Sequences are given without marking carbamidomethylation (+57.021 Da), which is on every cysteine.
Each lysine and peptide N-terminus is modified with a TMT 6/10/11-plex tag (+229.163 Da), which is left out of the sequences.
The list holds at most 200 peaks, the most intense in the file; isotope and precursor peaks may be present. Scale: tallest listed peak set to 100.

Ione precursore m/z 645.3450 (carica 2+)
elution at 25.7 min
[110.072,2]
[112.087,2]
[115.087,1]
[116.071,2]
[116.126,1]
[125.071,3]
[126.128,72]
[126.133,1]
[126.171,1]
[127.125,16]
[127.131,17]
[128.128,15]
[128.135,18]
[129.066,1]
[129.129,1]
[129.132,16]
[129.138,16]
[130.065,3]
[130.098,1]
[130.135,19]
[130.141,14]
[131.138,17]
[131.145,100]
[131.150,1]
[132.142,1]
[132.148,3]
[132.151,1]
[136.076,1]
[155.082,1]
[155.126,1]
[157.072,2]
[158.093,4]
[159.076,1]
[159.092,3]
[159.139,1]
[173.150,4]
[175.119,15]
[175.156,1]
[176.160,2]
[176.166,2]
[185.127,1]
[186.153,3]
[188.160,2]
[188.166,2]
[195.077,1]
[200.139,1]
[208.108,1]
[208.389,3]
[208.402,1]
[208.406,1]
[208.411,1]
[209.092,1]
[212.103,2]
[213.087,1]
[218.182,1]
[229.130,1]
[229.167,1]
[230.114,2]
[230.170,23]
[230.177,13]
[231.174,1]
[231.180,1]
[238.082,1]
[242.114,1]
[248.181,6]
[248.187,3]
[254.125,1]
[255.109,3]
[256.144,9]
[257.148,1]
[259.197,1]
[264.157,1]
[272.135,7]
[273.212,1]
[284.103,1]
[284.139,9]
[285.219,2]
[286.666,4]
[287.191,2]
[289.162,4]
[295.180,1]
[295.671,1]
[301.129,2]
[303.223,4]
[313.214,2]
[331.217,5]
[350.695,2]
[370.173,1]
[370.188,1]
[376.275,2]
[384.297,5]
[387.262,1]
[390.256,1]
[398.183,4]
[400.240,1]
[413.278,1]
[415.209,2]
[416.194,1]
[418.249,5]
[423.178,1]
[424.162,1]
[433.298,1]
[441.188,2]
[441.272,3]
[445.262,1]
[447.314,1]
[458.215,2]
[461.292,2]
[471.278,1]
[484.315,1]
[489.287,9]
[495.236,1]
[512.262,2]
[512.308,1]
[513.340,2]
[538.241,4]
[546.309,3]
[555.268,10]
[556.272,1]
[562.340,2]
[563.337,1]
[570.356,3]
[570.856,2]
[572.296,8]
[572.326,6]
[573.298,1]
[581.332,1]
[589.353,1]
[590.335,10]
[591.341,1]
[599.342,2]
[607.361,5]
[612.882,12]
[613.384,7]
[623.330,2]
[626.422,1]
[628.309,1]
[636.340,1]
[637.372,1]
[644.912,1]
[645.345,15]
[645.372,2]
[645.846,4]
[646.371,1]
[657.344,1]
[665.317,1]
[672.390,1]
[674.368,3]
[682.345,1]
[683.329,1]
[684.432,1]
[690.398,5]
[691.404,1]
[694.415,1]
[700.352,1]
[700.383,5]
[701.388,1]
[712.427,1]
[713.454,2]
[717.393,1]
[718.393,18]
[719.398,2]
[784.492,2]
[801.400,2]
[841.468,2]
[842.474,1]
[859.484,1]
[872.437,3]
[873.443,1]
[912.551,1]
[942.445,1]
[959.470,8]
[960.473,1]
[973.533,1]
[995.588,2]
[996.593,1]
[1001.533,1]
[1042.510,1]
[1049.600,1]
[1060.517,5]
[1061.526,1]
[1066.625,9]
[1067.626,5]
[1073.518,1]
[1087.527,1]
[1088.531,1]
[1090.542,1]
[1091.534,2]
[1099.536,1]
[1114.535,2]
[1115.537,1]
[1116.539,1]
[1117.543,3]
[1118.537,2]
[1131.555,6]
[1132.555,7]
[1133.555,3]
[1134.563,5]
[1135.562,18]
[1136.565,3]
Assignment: TSATQPWNR (prob. 99%)
Mods: only the fixed ones
Formula: C53[13C]4H89N16[15N]O17
Monoisotopic mass: 1288.6727 Da
Error: +2.1 ppm
Bonds covered: 7 of 8
From protein: TELO2-interacting protein 1 homolog (TTI1, O43156)
Protein's organism: Homo sapiens
Observed mass: 1288.675 Da
Residues the ladder does not order: P6-W7
Annotation: 112.087: imm(R-17) | 126.128: tag reporter | 126.133: tag reporter | 127.125: tag reporter | 127.131: tag reporter | 128.128: tag reporter | 128.135: tag reporter | 129.129: tag reporter | 129.132: tag reporter | 129.138: tag reporter | 130.135: tag reporter | 130.141: tag reporter | 131.138: tag reporter | 131.145: tag reporter | 131.150: tag reporter | 132.142: tag reporter iso1 | 132.148: tag reporter iso1 | 158.093: y1-17 | 159.092: imm(W) | 175.119: y1 | 230.170: intact tag | 231.174: intact tag iso1 | 272.135: y2-17 | 289.162: y2 | 303.223: a1 | 331.217: b1 | 390.256: a2 | 398.183: int(PWN) | 400.240: b2-18 | 418.249: b2 | 458.215: y3-17 | 461.292: a3 | 471.278: b3-18 | 489.287: b3 | 555.268: y4-17 | 556.272: y4-17 iso1 | 562.340: a4 | 572.296: y4 | 572.326: b4-18 | 573.298: y4 iso1 | 590.335: b4 | 591.341: b4 iso1 | 636.340: parent-18^2 | 645.345: parent^2 | 645.846: parent^2 iso1 | 683.329: y5-17 | 690.398: a5 | 691.404: a5 iso1 | 700.352: y5 | 700.383: b5-18 | 701.388: b5-18 iso1 | 718.393: b5 | 719.398: b5 iso1 | 801.400: y6 | 872.437: y7 | 873.443: y7 iso1 | 942.445: y8-17 | 959.470: y8 | 960.473: y8 iso1 | 973.533: a7 | 1001.533: b7

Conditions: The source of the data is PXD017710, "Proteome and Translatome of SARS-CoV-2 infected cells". Sample source (organism): Homo sapiens. Sample details: run type: fraction series; material: cells; fraction: 5. The protease used was trypsin. Spectra from Q Exactive HF, fragmentation method HCD.